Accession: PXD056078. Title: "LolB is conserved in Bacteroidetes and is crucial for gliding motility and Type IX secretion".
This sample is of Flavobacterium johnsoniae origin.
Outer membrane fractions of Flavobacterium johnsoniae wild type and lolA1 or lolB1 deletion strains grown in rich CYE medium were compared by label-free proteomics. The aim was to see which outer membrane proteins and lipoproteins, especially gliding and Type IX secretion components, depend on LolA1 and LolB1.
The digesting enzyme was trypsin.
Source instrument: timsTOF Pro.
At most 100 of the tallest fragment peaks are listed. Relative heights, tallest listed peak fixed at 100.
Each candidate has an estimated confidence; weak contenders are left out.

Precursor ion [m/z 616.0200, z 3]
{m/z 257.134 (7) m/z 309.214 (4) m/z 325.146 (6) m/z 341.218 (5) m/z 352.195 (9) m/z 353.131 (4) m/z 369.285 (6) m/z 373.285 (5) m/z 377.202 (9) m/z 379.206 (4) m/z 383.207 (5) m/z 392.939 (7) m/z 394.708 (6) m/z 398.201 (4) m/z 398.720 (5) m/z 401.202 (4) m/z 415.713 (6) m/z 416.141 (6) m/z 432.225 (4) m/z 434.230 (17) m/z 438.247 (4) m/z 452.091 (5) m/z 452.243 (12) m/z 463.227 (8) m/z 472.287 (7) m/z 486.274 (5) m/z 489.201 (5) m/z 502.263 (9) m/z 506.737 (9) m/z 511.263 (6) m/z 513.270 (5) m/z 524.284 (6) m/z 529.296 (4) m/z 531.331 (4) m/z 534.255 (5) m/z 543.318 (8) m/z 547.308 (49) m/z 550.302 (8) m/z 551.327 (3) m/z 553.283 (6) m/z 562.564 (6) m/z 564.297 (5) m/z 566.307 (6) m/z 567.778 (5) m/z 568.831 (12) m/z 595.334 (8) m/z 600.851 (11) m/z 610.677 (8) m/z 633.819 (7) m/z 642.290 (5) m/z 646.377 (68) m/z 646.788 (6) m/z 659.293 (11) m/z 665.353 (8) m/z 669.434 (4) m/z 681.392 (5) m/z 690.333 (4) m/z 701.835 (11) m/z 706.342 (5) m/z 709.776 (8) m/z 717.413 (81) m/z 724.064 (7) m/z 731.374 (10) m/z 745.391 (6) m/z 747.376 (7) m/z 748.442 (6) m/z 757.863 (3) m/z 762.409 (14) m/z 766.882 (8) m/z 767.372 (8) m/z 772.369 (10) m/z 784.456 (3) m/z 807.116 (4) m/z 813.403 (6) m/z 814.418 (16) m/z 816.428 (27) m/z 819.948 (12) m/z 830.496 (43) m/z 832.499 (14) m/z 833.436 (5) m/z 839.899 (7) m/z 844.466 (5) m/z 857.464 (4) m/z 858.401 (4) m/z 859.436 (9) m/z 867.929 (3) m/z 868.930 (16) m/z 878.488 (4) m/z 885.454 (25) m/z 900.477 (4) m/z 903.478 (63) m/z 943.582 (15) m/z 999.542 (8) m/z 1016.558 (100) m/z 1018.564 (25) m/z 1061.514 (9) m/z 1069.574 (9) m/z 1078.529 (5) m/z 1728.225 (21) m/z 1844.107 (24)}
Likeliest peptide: TLHPPGGATALIAVIGTEK
Conf.: secure, 99%
Other possibilities: nothing close
Mass error: +1.2 ppm | Explained intensity: 48% | Bond coverage: 9 of 18 | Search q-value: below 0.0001 | Residues the ladder does not order: T1-H3, P4-A8, T9-A10, T17-K19
Ion assignments: 341.218 AVIG internal; 352.195 b3; 377.202 y3; 401.202 IGTE internal; 434.230 y4; 452.243 b10^2+; 472.287 y9^2+; 529.296 y5-H2O; 547.308 y5; 600.851 b13^2+; 646.377 y6; 717.413 y7; 731.374 b8; 814.418 b9-H2O; 830.496 y8; 885.454 b10-H2O; 903.478 b10; 943.582 y9; 1016.558 b11